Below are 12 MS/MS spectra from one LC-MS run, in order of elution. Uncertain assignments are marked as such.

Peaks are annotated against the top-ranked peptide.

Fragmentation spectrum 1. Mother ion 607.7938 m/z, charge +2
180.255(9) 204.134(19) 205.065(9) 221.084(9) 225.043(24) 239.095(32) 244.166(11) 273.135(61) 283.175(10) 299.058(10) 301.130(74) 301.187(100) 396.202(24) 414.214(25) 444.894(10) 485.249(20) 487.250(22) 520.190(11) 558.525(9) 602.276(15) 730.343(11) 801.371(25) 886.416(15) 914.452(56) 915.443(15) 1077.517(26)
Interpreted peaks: 204.134 -> y2 +GK, 301.187 -> y3 +P, 487.250 -> y5 +GE, 602.276 -> y6 +N[Deamidated], 730.343 -> y7 +Q, 801.371 -> y8 +A, 914.452 -> y9 +I, 1077.517 -> y10 +Y, 301.130 -> b2 +HY, 414.214 -> b3 +I, 485.249 -> b4 +A, 283.175 -> y3-H2O, 396.202 -> b3-H2O, 273.135 -> a2
Shortlist:
  HYIAQN[Deamidated]GEPGK | 0.99
Mods: deamidation on N6
Precursor error: +0.2 ppm
Explained intensity: 75%
Residues the ladder does not order: G7-E8, G10-K11

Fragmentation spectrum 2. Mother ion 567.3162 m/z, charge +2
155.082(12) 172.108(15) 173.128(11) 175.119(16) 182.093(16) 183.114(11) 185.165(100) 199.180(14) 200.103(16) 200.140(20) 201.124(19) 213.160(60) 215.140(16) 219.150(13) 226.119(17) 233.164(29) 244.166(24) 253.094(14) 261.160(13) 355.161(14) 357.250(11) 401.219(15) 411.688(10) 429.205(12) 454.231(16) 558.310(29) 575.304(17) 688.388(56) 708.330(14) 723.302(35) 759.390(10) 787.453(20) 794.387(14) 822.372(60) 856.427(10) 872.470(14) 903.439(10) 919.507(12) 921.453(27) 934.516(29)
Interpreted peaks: 575.304 -> y5, 688.388 -> y6 +L, 787.453 -> y7 +V, 934.516 -> y8 +F, 200.103 -> b2 +QA, 182.093 -> b2-H2O, 856.427 -> b8-H2O, 172.108 -> a2, 558.310 -> parent-H2O^2
Shortlist:
  QAFVLEDAIK | 0.80

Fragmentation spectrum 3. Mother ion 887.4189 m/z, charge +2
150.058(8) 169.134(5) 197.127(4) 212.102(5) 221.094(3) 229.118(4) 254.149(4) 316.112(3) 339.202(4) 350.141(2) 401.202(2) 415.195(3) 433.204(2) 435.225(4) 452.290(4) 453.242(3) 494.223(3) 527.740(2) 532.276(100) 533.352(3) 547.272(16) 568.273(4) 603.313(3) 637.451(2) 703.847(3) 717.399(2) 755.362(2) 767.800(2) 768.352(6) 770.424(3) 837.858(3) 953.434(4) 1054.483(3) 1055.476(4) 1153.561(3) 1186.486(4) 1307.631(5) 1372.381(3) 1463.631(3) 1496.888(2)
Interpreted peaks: 150.058 -> y1 +M, 221.094 -> y2 +A, 350.141 -> y3 +E, 316.112 -> b3 +EGE, 768.352 -> b7, 953.434 -> b9 +GQ, 1054.483 -> b10 +T, 1153.561 -> b11 +V, 494.223 -> b5-H2O, 1307.631 -> b13-H2O
Shortlist:
  EGEPVQQGQTVATVEAM | 0.99
Mods: none
Precursor error: -1.0 ppm
Explained intensity: 16%
Residues the ladder does not order: E1-E3, P4-Q7, G8-Q9, A12-V14

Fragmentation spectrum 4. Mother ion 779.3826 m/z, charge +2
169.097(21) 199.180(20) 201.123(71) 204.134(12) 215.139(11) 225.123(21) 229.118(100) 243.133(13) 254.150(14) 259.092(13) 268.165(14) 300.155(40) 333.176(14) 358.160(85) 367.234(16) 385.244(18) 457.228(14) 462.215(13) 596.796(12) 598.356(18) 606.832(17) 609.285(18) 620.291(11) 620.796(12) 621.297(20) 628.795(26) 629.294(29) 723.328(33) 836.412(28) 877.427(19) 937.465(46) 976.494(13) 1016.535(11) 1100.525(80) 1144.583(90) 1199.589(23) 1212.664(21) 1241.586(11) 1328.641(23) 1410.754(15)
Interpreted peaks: 204.134 -> y2 +GK, 333.176 -> y3 +E, 462.215 -> y4 +E, 609.285 -> y5 +F, 723.328 -> y6 +N, 836.412 -> y7 +L, 937.465 -> y8 +T, 1100.525 -> y9 +Y, 1199.589 -> y10 +V, 1328.641 -> y11 +E, 229.118 -> b2 +VE, 358.160 -> b3 +E, 457.228 -> b4 +V, 620.291 -> b5 +Y, 201.123 -> a2, 215.139 -> TL internal, 259.092 -> EE internal, 621.297 -> b5 isotope
Shortlist:
  VEEVYTLNFEEGK isolated at M+1 | 0.99
Mods: none
Explained intensity: 57%
Residues the ladder does not order: V1-E2, G12-K13

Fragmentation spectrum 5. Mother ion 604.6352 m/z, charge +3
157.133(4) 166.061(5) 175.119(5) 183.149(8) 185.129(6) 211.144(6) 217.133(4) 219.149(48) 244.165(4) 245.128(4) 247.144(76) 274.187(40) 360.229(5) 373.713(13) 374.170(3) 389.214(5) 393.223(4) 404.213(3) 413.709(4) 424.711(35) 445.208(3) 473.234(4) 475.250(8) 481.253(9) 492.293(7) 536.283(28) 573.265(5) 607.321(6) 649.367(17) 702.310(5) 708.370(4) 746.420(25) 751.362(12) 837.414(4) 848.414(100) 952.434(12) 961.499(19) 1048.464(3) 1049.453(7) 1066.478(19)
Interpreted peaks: 175.119 -> y1 +R, 274.187 -> y2 +V, 389.214 -> y3 +D, 536.283 -> y4 +F, 649.367 -> y5 +L, 746.420 -> y6 +P, 373.713 -> y6^2, 185.129 -> b2 +LA, 393.223 -> b4 +AH, 492.293 -> b5 +V, 607.321 -> b6 +D, 708.370 -> b7 +T, 837.414 -> b8 +E, 952.434 -> b9 +D, 1066.478 -> b10 +N, 1048.464 -> b10-H2O, 1049.453 -> b10-NH3, 573.265 -> b11-H2O^2, 157.133 -> a2
Shortlist:
  LAAHVDTEDNPLFDVR | 0.99
Mods: none
Precursor error: -0.7 ppm
Explained intensity: 37%
Residues the ladder does not order: L1-A2, A3-H4

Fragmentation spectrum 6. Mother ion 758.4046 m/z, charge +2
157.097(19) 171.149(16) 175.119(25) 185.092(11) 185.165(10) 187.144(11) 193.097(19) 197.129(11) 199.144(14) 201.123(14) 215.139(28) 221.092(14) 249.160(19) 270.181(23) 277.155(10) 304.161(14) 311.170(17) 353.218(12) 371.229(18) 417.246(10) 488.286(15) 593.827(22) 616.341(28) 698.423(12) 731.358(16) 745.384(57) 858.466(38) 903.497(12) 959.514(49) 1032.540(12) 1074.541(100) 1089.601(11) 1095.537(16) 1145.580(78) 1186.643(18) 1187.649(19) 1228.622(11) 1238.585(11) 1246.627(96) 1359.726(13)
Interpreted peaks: 175.119 -> y1 +R, 304.161 -> y2 +E, 417.246 -> y3 +I, 488.286 -> y4 +A, 616.341 -> y5 +Q, 745.384 -> y6 +E, 858.466 -> y7 +L, 959.514 -> y8 +T, 1074.541 -> y9 +D, 1145.580 -> y10 +A, 1246.627 -> y11 +T, 157.097 -> b2 +GV, 270.181 -> b3 +I, 371.229 -> b4 +T, 1228.622 -> y11-H2O, 353.218 -> b4-H2O, 187.144 -> IT-CO internal, 197.129 -> IT-H2O internal, 215.139 -> IT internal
Shortlist:
  GVITADTLEQAIER | 0.99
Mods: none
Precursor error: +0.4 ppm
Explained intensity: 68%
Residues the ladder does not order: G1-V2

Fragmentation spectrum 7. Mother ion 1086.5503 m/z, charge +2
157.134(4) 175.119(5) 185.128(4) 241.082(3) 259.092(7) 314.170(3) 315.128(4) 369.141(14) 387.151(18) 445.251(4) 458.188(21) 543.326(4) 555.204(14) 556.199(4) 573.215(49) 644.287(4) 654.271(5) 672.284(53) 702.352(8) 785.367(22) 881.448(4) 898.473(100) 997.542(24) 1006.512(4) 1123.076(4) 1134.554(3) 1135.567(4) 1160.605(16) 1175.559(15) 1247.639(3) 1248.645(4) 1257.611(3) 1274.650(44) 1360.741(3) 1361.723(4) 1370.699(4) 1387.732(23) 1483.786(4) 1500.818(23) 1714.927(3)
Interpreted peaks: 175.119 -> y1 +R, 445.251 -> y4 +QAA, 702.352 -> y7 +GAE, 898.473 -> y9 +PV, 997.542 -> y10 +V, 1160.605 -> y11 +Y, 1387.732 -> y13 +IN, 1500.818 -> y14 +L, 259.092 -> b2 +[Formyl]-ET, 387.151 -> b3 +Q, 458.188 -> b4 +A, 573.215 -> b5 +D, 672.284 -> b6 +V, 785.367 -> b7 +L, 1175.559 -> b10 +INY, 881.448 -> y9-NH3, 1370.699 -> y13-NH3, 1483.786 -> y14-NH3, 241.082 -> b2-H2O, 369.141 -> b3-H2O, 555.204 -> b5-H2O, 654.271 -> b6-H2O, 644.287 -> a6, 315.128 -> QAD internal
Shortlist:
  [Formyl]-ETQADVLINYVPVGAEQAAR | 0.90
Mods: formylation on the N-terminus
Precursor error: +0.1 ppm
Explained intensity: 82%
Residues the ladder does not order: E1-T2, I8-N9, P12-V13, G14-E16, Q17-A19

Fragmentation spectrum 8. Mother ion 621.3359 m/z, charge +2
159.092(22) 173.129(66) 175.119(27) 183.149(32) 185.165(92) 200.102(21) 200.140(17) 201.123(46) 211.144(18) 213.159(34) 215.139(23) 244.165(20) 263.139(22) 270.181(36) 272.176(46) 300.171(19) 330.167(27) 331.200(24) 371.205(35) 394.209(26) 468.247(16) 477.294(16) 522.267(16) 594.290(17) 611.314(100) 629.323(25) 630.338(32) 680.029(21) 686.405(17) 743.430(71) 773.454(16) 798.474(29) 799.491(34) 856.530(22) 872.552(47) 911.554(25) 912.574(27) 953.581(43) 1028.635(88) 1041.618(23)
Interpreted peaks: 611.314 -> y6, 300.171 -> b2 +WI, 371.205 -> b3 +A, 200.102 -> y2-H2O, 594.290 -> y6-NH3, 272.176 -> a2, 159.092 -> immonium W
Shortlist:
  WIALFPPAQQA | 0.50

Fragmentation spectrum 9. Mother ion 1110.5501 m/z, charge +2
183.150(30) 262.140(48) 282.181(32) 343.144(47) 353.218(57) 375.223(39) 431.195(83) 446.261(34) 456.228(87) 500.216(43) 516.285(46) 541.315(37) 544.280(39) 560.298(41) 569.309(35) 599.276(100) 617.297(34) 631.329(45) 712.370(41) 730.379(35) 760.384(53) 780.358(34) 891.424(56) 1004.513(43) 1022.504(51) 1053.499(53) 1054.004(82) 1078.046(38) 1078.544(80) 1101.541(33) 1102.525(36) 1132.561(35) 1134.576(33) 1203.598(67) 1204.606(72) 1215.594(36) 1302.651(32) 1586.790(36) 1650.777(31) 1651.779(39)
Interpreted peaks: 262.140 -> y2 +DK, 375.223 -> y3 +L, 446.261 -> y4 +A, 560.298 -> y5 +N, 631.329 -> y6 +A, 760.384 -> y7 +E, 891.424 -> y8 +M, 1004.513 -> y9 +L, 1132.561 -> y10 +Q, 1203.598 -> y11 +A, 1302.651 -> y12 +V, 1650.777 -> y15 +SNM[Oxidation], 1053.499 -> y20^2, 456.228 -> b5, 569.309 -> b6 +I, 1215.594 -> b12, 1586.790 -> y15-CH4SO, 183.150 -> a2, 541.315 -> a6, 1078.046 -> parent-CH4SO^2, 1101.541 -> parent-NH3^2, 343.144 -> PGGM internal, 1054.004 -> y20^2 isotope, 1078.544 -> parent-CH4SO^2 isotope, 1204.606 -> y11 isotope, 1651.779 -> y15 isotope
Shortlist:
  IPGGMISNM[Oxidation]VAQLMEANALDK isolated at M+1 | 0.99
Mods: oxidation on M9
Explained intensity: 65%
Residues the ladder does not order: P2-M5, S7-M9, D20-K21

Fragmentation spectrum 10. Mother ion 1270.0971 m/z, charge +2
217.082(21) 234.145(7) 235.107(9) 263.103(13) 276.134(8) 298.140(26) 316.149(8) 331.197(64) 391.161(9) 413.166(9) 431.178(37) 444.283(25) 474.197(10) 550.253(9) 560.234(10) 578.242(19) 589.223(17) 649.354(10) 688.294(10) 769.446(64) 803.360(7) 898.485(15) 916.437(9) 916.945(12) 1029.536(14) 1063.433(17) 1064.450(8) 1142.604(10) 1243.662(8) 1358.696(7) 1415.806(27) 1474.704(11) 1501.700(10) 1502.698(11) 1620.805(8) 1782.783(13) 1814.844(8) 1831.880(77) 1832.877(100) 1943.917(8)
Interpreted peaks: 234.145 -> y2 +SK, 331.197 -> y3 +P, 444.283 -> y4 +L, 769.446 -> y7 +PEV, 898.485 -> y8 +E, 1029.536 -> y9 +M, 1142.604 -> y10 +L, 1243.662 -> y11 +T, 1358.696 -> y12 +D, 1620.805 -> y14 +FD, 1831.880 -> y16 +PN, 916.437 -> y16^2, 217.082 -> b2 +DT, 316.149 -> b3 +V, 431.178 -> b4 +D, 578.242 -> b5 +F, 803.360 -> b7 +QP, 1064.450 -> b9 +NF, 1814.844 -> y16-NH3, 298.140 -> b3-H2O, 413.166 -> b4-H2O, 560.234 -> b5-H2O, 688.294 -> b6-H2O, 550.253 -> a5, 235.107 -> DF-CO internal, 263.103 -> DF internal, 276.134 -> FQ internal, 391.161 -> DFQ internal, 474.197 -> PNFD internal, 589.223 -> PNFDD internal, 916.945 -> y16^2 isotope, 1832.877 -> y16 isotope
Shortlist:
  DTVDFQPNFDDTLMEPEVLPSK isolated at M+2 | 0.99
Mods: none
Explained intensity: 86%
Residues the ladder does not order: D1-T2, P16-V18, S21-K22

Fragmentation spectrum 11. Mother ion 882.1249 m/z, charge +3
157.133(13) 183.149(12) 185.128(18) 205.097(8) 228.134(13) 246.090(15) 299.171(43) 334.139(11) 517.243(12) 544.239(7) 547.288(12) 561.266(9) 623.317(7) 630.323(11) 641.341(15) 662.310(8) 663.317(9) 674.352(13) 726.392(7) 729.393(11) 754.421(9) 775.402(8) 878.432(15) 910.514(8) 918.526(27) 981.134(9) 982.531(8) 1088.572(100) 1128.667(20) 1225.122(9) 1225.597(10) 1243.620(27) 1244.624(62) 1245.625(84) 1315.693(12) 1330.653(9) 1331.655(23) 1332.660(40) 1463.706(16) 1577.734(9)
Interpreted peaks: 918.526 -> y8, 1128.667 -> y10 +PI, 1245.625 -> y22^2, 517.243 -> b5, 630.323 -> b6 +L, 729.393 -> b7 +V, 299.171 -> VQA internal
Shortlist:
  PGQYALVQANEESEPIPLSFLDVK | 0.80

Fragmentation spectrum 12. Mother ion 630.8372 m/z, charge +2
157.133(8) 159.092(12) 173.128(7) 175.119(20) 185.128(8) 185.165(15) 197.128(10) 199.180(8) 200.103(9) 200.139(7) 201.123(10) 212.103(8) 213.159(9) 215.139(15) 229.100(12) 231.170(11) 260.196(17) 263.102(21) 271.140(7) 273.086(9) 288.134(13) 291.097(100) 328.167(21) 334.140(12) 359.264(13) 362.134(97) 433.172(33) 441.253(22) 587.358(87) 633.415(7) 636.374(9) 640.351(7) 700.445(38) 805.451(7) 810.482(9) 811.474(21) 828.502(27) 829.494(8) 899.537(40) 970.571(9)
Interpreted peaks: 260.196 -> y2 +LK, 359.264 -> y3 +V, 587.358 -> y5 +PM, 700.445 -> y6 +L, 828.502 -> y7 +Q, 899.537 -> y8 +A, 970.571 -> y9 +A, 291.097 -> b2 +[Formyl]-DF, 362.134 -> b3 +A, 433.172 -> b4 +A, 811.474 -> y7-NH3, 273.086 -> b2-H2O, 263.102 -> a2, 334.140 -> a3, 185.165 -> VL-CO internal, 200.103 -> AQ internal, 213.159 -> VL internal, 229.100 -> PM internal, 271.140 -> AAQ internal, 328.167 -> PMV internal, 441.253 -> LPMV internal
Shortlist:
  [Formyl]-DFAAQLPMVLK | 0.85
Mods: formylation on the N-terminus
Precursor error: +1.2 ppm
Explained intensity: 77%
Residues the ladder does not order: D1-F2, P7-M8, L10-K11

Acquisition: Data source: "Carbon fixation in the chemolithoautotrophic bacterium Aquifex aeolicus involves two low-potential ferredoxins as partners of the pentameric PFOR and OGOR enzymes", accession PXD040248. Species sampled: Aquifex aeolicus. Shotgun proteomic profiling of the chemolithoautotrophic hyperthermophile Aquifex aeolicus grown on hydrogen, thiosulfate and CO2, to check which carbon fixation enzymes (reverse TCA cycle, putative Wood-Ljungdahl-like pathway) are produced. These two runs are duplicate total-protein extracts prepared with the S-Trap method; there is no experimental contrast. Sample details: strain: VF5; material: cells; medium: SME mineral medium with thiosulfate under H2/CO2; time: late exponential phase; extract: total protein extract (5% SDS), S-Trap digestion. Proteolysis: trypsin. MS/MS on Q Exactive, fragmentation by HCD.